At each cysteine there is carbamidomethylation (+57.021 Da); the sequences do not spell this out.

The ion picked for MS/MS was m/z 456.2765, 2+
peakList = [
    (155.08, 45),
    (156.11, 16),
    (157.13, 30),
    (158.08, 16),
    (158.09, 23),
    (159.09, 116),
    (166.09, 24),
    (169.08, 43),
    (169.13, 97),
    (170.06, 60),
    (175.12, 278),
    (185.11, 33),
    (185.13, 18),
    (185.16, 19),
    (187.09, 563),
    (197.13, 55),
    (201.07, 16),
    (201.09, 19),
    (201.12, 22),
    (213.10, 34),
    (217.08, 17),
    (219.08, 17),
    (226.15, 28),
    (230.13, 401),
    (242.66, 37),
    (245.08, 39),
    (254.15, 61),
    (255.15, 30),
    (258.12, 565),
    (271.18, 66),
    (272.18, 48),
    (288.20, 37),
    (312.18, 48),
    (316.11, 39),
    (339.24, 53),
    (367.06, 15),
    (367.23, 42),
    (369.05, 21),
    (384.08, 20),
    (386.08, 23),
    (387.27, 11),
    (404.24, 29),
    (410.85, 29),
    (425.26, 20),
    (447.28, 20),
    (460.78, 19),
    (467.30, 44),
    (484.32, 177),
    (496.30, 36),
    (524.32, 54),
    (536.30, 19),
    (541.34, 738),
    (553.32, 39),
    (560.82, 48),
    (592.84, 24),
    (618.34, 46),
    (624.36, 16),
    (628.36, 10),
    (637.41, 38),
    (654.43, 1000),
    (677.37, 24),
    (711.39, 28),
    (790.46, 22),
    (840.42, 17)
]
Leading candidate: AWLGPVLR, almost certain, 99%
Formula: C44H70N12O9 | Precursor mass error: -0.5 ppm | Intensity explained: 69% | Protein: Protein nucleotidyltransferase YdiU (ydiU, Q5LQK9) | Protein positions: 124-131 | Measured neutral mass: 910.538 Da | Order not shown by the fragments: A1-W2
Annotated peaks:
155.08 GP internal
158.09 y1-NH3
159.09 imm. W
169.13 PV-CO internal
175.12 y1
197.13 PV internal
230.13 a2
242.66 y4^2
254.15 GPV internal
258.12 b2
271.18 y5^2
288.20 y2
367.23 LGPV internal
387.27 y3
447.28 parent-H2O^2
467.30 y4-NH3
484.32 y4
524.32 y5-NH3
541.34 y5
637.41 y6-NH3
654.43 y6

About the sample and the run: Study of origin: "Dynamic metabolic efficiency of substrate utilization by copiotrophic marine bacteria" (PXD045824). The study covers Alteromonas macleodii and Ruegeria pomeroyi DSS-3. Experimental condition: strain: DSS-3; material: cells; medium: acetate. Enzyme used for proteolysis: trypsin. The experiment used Orbitrap Fusion as its mass spectrometer.